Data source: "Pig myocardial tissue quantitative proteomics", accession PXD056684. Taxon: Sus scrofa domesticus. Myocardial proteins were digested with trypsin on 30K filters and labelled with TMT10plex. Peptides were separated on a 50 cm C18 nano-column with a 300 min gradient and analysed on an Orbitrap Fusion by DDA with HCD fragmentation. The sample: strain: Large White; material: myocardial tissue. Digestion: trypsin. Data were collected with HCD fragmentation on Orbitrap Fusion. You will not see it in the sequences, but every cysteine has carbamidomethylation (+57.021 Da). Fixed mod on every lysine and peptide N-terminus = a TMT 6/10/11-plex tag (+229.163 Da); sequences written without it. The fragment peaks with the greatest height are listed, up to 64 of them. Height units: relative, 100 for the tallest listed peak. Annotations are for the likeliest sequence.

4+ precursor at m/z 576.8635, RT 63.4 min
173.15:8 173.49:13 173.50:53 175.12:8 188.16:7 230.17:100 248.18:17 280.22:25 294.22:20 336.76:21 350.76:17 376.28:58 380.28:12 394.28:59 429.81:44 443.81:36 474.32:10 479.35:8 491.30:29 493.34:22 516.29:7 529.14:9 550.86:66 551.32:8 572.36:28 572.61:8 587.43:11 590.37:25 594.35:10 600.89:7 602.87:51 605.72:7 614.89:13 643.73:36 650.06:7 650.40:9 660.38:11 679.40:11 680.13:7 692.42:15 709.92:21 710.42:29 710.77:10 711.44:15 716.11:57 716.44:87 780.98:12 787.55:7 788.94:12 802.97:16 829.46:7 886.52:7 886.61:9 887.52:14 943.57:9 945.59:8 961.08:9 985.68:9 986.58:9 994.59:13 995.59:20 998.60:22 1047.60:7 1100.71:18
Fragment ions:
  230.17 whole tag
  550.86 b6^2+
  394.28 b3^2+
  376.28 y1
  602.87 y6^2+
  443.81 b4^2+
  643.73 b11^3+
  491.30 y2
  710.42 y8^2+ isotope
  572.36 b9^3+
  590.37 y3
  493.34 b5^2+
  709.92 y8^2+
  294.22 b1^2+
  1100.71 b6
  350.76 b2^2+
  802.97 y10^2+
  614.89 b7^2+
  660.38 y7^2+
  587.43 b1
  679.40 b8^2+
  594.35 y6-17^2+
  474.32 y4^2+
  886.61 b4
  985.68 b5
  572.61 prec-17^4+
  787.55 b3
Peptide matches:
* KLSVVDQEKVDK - 99%
Molecular formula: C92[13C]16H186N20[15N]4O29 | Calculated mass: 2303.4236 Da | Precursor mass error: +0.6 ppm | Intensity explained: 55% | Bonds covered: 11 of 11 | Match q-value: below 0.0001 | Observed mass: 2303.425 Da | Stretches of unproven order: none